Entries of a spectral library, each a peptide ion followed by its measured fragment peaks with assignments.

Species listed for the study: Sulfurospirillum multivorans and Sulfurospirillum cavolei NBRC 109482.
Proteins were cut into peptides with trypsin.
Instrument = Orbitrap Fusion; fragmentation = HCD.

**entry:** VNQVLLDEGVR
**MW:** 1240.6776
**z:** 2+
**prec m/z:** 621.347
m/z|height|label
129.102|0.13|
136.076|0.08|
147.113|0.07|
175.119|0.08|y1
193.097|0.10|
197.092|0.07|b2-NH3
200.139|0.07|QV-CO internal
209.092|0.05|
214.119|0.19|b2
221.092|0.04|
226.082|0.04|
226.119|0.04|
228.134|0.05|QV internal
231.145|0.04|
243.109|0.16|NQ internal
325.151|0.11|b3-NH3
331.209|0.10|y3
336.119|0.10|
342.177|0.46|b3
379.198|0.13|
396.224|0.10|
416.251|0.05|
424.219|0.05|b4-NH3
441.246|0.09|b4
455.262|0.04|NQVL internal
460.252|0.25|y4
505.786|0.15|y9-H2O 2+
564.296|0.04|
575.279|0.30|y5
688.363|0.48|y6
723.441|0.07|
794.479|0.14|
801.448|1.00|y7
869.478|0.05|
900.516|0.50|y8
907.563|0.04|
998.521|0.09|
1011.548|0.07|y9-NH3
1022.590|0.07|
1028.575|0.22|y9
Assignment confidence: confident

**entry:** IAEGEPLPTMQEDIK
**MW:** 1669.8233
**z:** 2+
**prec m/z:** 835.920
m/z|height|label
129.102|0.09|y1-H2O
136.076|0.05|
147.113|0.07|y1
157.134|0.14|a2
173.451|0.10|
183.149|0.11|PL-CO internal
185.129|0.29|b2
187.071|0.12|EG internal
201.087|0.14|AE internal
211.144|0.11|PL internal
258.108|0.12|QE internal
260.197|0.07|y2
269.150|0.06|
298.103|0.10|EGE-H2O internal
300.155|0.09|
314.171|0.09|b3
316.114|0.14|EGE internal
359.156|0.06|
371.193|0.10|b4
387.151|0.21|AEGE internal
398.192|0.05|
455.214|0.06|
472.240|0.12|a5
481.237|0.11|y8 2+
500.236|0.10|b5
557.341|0.05|
586.306|0.05|y10 2+
587.331|0.07|
597.288|0.05|b6
632.326|0.07|y5
702.277|0.15|PTMQED internal
710.372|0.06|b7
763.366|0.08|y6
815.361|0.06|
912.414|0.09|
961.467|0.74|y8
1002.523|0.05|
1074.551|0.05|y9
1171.603|1.00|y10
1357.668|0.09|y12
Assignment confidence: confident

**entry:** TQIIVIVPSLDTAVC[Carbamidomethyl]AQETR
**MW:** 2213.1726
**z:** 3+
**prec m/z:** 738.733
m/z|height|label
120.081|0.20|
129.102|0.10|
136.076|0.19|
175.119|0.18|y1
185.092|0.12|PS internal
185.165|0.09|IV-CO internal
195.077|0.10|
199.181|0.11|II-CO internal
213.160|0.20|IV internal
227.176|0.17|II internal
230.114|0.86|b2
233.165|0.10|
276.167|0.20|y2
280.166|0.10|
326.244|0.25|IIV internal
343.198|0.49|b3
405.210|0.12|y3
413.203|0.40|PSLD internal
439.328|0.09|IIVI internal
442.266|0.12|
456.282|0.25|b4
496.241|0.15|
533.268|0.18|y4
555.351|0.40|b5
604.306|0.36|y5
654.420|0.15|
668.435|0.31|b6
687.343|0.10|
715.342|0.14|y13-H2O 2+
724.347|0.23|y13 2+
764.337|1.00|y6
767.504|0.21|b7
863.406|0.82|y7
902.460|0.16|
934.443|0.32|y8
975.527|0.09|
1035.490|0.25|y9
1062.560|0.11|
1150.517|0.31|y10
1447.687|0.23|y13
Assignment confidence: confident

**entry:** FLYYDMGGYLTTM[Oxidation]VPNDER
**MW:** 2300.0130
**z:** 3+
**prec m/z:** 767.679
m/z|height|label
120.081|0.30|immonium F
129.102|0.13|
136.076|0.60|immonium Y
147.113|0.08|
159.092|0.19|
173.128|0.08|
173.454|0.14|
175.119|0.09|y1
187.144|0.23|LT-CO internal
197.129|0.09|VP internal
215.139|0.18|LT internal
233.165|0.38|a2
249.090|0.06|TM[Oxidation] internal
249.160|0.05|
261.160|0.27|b2
265.118|0.06|
286.103|0.06|
296.197|0.06|
299.139|0.09|
304.162|0.30|y2
315.646|0.10|y5 2+
424.223|0.09|b3
442.161|0.09|YYD internal
533.232|0.06|y4
542.367|0.12|
613.258|0.06|y5-NH3
630.285|1.00|y5
700.411|0.06|
729.354|0.27|y6
812.391|0.08|y7-CH4SO
813.495|0.07|
876.389|0.17|y7
913.438|0.09|y8-CH4SO
947.398|0.07|b8
977.437|0.15|y8
1004.580|0.08|
1005.581|0.09|
1014.485|0.09|y9-CH4SO
1078.484|0.15|y9
1110.461|0.07|b9
Assignment confidence: confident

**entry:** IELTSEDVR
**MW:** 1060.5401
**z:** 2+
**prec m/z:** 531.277
m/z|height|label
129.102|0.03|
136.076|0.03|
147.113|0.02|
173.056|0.03|
173.453|0.02|
175.119|0.07|y1
187.144|0.04|
197.128|0.03|
215.139|0.63|a2
218.150|0.02|
243.134|0.67|b2
244.129|0.03|
257.161|0.01|y2-NH3
272.124|0.09|
274.187|0.44|y2
326.171|0.02|ELT-H2O internal
332.109|0.02|SED internal
344.181|0.01|ELT internal
347.192|0.02|
353.672|0.01|y6 2+
356.218|0.04|b3
389.214|0.05|y3
401.209|0.01|y7-H2O 2+
433.156|0.01|TSED internal
457.266|0.01|b4
476.235|0.03|
518.257|0.05|y4
575.304|0.04|
582.300|0.02|
605.289|0.31|y5
676.352|0.13|
688.327|0.02|y6-H2O
706.337|0.56|y6
716.322|0.02|
789.436|0.14|
801.411|0.06|y7-H2O
819.421|1.00|y7
899.463|0.02|
930.454|0.07|y8-H2O
948.464|0.33|y8
Assignment confidence: confident